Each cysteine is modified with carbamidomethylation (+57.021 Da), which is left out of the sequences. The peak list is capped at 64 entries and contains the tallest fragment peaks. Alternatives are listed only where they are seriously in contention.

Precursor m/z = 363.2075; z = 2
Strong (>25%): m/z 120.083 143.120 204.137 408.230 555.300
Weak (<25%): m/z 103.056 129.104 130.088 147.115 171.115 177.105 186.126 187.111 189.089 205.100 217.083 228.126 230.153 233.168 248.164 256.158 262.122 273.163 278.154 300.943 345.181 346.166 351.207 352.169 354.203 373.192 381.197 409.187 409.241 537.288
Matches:
1. GLFGFGK	0.60
2. GIFGFGK	0.35
The sequence fits with Ile and with Leu.
Peak annotations (top candidate): [(120.08, "F immonium"), (129.10, "y1-H2O"), (130.09, "y1-NH3"), (143.12, "a2"), (147.12, "y1"), (171.12, "b2"), (177.11, "internal-FG-CO"), (186.13, "y2-H2O"), (187.11, "y2-NH3"), (204.14, "y2"), (205.10, "internal-FG"), (262.12, "internal-GFG"), (278.15, "y5(2+)"), (351.21, "y3"), (352.17, "internal-FGF"), (354.20, "precursor-H2O(2+)"), (408.23, "y4"), (555.30, "y5")]

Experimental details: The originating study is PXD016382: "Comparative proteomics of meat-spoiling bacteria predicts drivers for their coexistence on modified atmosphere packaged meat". The enzyme used for digestion was trypsin. The peptide ions were fragmented by HCD; the mass spectrometer was Q Exactive HF-X.